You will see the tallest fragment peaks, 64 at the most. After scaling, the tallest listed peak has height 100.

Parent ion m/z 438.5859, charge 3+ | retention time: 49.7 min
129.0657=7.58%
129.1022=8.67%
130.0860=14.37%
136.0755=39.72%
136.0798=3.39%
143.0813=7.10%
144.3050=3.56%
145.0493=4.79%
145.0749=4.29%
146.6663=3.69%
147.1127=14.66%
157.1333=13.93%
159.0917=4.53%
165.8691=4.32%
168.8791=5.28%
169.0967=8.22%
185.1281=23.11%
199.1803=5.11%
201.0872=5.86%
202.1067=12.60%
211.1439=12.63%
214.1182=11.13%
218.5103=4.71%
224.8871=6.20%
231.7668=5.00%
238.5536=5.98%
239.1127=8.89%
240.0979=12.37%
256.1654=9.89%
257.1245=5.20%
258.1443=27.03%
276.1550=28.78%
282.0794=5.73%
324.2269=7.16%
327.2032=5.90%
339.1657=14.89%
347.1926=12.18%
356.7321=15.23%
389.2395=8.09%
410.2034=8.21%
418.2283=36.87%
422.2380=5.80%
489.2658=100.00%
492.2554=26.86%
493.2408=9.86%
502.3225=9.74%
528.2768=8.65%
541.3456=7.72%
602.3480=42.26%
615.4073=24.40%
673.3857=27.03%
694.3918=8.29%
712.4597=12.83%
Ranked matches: {"QQVATLAIAAAEK": "99%"}
PTMs: none; Elemental formula: C57H100N16O19; Intensity explained: 62%; Bond coverage: 9 of 12; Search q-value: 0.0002; Protein: ATP synthase subunit b (atpF, A0A2K8UG84); Location: 122-134; Measured neutral mass: 1312.736 Da
Annotation: y1 147.1127; y2 276.1550; y3 347.1926; y4 418.2283; y5 489.2658; y6 602.3480; y7 673.3857; b2 257.1245; b5 528.2768; y1-H2O 129.1022; y1-NH3 130.0860; y2-H2O 258.1443; b2-H2O 239.1127; b2-NH3 240.0979; b3-NH3 339.1657; b4-NH3 410.2034; b7-H2O 694.3918; internal AA 143.0813; internal LA-CO 157.1333; internal LA 185.1281; internal AE 201.0872; internal AAA 214.1182; internal AIA 256.1654; internal AIAA 327.2032
Apparently also in the isolation window: YPLLIEK, charge 2, m/z 438.27; its peaks: y3 389.2395; y4 502.3225; y5 615.4073; y6 712.4597

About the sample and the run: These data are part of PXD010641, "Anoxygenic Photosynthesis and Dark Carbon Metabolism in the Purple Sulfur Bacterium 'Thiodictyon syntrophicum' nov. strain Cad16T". In terms of species, the sample is from Candidatus Thiodictyon syntrophicum str. Cad16. Sample details: strain: Cad16T; genome: GCA_002813775.1; material: cells from in situ dialysis bag culture; medium: autotrophic Pfennig's medium II; setting: Lake Cadagno chemocline, in situ. Proteins were subjected to digestion with trypsin. Instrument: Q Exactive, HCD.